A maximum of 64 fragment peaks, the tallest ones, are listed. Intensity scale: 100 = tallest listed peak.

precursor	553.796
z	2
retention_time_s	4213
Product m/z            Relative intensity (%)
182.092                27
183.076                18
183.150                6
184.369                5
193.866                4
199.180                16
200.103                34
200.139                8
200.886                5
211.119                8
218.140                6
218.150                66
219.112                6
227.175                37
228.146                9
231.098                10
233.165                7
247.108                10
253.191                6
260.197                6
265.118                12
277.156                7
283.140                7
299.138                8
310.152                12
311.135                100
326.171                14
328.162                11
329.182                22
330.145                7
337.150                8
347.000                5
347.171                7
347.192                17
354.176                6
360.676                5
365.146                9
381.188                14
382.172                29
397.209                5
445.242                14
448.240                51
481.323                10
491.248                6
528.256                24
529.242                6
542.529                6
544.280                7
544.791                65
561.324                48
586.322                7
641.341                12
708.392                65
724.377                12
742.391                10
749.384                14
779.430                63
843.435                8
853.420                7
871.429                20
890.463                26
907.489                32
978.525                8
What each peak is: b2-H2O at 182.092; b2-NH3 at 183.076; b2 at 200.103; y2-H2O at 200.139; y2 at 218.150; internal AF at 219.112; internal TE at 231.098; b3-H2O at 310.152; b3-NH3 at 311.135; b3 at 328.162; y3-H2O at 329.182; internal QAF at 347.171; y3 at 347.192; b4-H2O at 381.188; b4-NH3 at 382.172; y8-H2O^2 at 445.242; y4 at 448.240; internal FLTE at 491.248; b5-H2O at 528.256; b5-NH3 at 529.242; parent-H2O^2 at 544.791; y5 at 561.324; b6-H2O at 641.341; y6 at 708.392; b7-H2O at 742.391; y7 at 779.430; b8-H2O at 871.429; y8-NH3 at 890.463; y8 at 907.489; y9 at 978.525
Likeliest peptide: QAQAFLTEAK
ID confidence: confident
Could also be: none found
Modifications: none | Formula: C49H79N13O16 | Theoretical neutral mass: 1105.5768 Da | Bond coverage: 8 of 9 | From protein: Peptidyl-prolyl cis-trans isomerase, PpiC-type (CT0203, Q8KFW7) | Taxon: Chlorobaculum tepidum | Precursor neutral mass: 1105.577 Da | Residues the ladder does not order: A9-K10

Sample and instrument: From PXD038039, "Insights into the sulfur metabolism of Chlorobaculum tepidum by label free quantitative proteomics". In terms of species, the sample is from Chlorobaculum tepidum TLS. Recorded for this sample: material: whole cell lysate; time: 40 hours post incubation. Proteolysis: trypsin. For these spectra the fragmentation method was HCD.